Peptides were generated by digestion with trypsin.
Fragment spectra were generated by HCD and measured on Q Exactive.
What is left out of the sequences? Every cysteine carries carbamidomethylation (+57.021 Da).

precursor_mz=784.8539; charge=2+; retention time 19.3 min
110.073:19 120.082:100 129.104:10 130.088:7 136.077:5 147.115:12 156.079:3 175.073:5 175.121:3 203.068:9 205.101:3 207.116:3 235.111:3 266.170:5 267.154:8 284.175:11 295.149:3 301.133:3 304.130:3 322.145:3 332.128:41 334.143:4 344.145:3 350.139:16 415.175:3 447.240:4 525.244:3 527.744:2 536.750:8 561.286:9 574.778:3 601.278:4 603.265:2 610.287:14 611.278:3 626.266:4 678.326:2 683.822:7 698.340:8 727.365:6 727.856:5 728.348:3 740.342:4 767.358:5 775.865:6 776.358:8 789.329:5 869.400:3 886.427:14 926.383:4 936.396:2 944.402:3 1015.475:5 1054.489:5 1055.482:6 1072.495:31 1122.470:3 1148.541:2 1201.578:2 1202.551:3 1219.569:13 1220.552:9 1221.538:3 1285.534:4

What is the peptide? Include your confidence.
* DSFFGETSHNYHK [high]

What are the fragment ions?
110.073 -> Imm-H, 120.082 -> Imm-F, 129.104 -> y1-H2O, 130.088 -> y1-NH3, 136.077 -> Imm-Y, 147.115 -> y1, 175.073 -> a2, 203.068 -> b2, 205.101 -> int(FG), 207.116 -> int(SF-CO), 235.111 -> int(SF), 267.154 -> int(FF-CO), 284.175 -> y2, 295.149 -> int(FF), 301.133 -> int(YH), 322.145 -> a3, 332.128 -> b3-H2O, 334.143 -> int(FGE), 350.139 -> b3, 415.175 -> int(HNY), 447.240 -> y3, 527.744 -> y9-H2O++, 536.750 -> y9++, 561.286 -> y4, 601.278 -> y10-H2O++, 610.287 -> y10++, 683.822 -> y11++, 698.340 -> y5, 869.400 -> y7-NH3, 886.427 -> y7, 1015.475 -> y8, 1054.489 -> y9-H2O, 1072.495 -> y9, 1122.470 -> b10, 1219.569 -> y10, 1285.534 -> b11

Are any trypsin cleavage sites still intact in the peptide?
None were missed.

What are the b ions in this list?
b2, b3, b10 and b11.